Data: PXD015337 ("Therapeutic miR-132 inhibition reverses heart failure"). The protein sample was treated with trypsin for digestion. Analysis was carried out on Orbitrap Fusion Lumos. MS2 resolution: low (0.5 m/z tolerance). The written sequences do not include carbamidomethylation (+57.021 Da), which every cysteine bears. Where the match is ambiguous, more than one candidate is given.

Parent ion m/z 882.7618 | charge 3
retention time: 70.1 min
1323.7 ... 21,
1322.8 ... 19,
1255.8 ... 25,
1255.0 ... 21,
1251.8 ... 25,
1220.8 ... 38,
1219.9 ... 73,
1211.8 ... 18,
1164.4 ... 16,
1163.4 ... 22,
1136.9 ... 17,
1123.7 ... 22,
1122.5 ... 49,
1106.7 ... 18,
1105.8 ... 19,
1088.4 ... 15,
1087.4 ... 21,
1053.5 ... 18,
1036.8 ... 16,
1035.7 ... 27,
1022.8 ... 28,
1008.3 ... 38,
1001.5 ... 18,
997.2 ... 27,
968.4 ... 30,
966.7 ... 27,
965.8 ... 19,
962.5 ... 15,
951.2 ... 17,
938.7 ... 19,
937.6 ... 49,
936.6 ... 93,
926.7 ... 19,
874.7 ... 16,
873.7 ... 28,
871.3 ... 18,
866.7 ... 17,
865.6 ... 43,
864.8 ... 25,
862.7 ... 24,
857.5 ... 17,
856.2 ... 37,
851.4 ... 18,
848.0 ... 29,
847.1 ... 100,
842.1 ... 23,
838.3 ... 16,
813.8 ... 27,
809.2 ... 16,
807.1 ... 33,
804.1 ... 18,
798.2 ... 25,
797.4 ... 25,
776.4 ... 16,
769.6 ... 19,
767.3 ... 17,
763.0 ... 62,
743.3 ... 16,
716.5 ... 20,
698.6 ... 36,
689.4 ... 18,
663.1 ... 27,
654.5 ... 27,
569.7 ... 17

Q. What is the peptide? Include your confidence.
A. {"HALDQYSGEHWAESVGYLEVSLR": "99%"}

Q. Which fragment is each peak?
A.
y6 716.5
y8 936.6
y9 1035.7
y10 1122.5
y11 1251.8
y12 1322.8
y19^2+ 1105.8
y20^2+ 1163.4
y21^2+ 1219.9
b9 1001.5
b11^2+ 663.1
b12^2+ 698.6
b13^2+ 763.0
b15^2+ 856.2
b18^2+ 1022.8
b19^2+ 1087.4
b20^2+ 1136.9
b15-H2O^2+ 847.1
b7-H2O or b14-H2O^2+ 797.4
y8 13C 937.6
y9 13C 1036.8
y10 13C 1123.7

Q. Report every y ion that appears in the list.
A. y6, y8, y9, y10, y11, y12, y19, y20 and y21.

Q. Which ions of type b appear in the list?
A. b9, b11, b12, b13, b15, b18, b19 and b20.

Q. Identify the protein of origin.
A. Cartilage associated protein (Crtap, A0A096MK61), residues 49 to 71.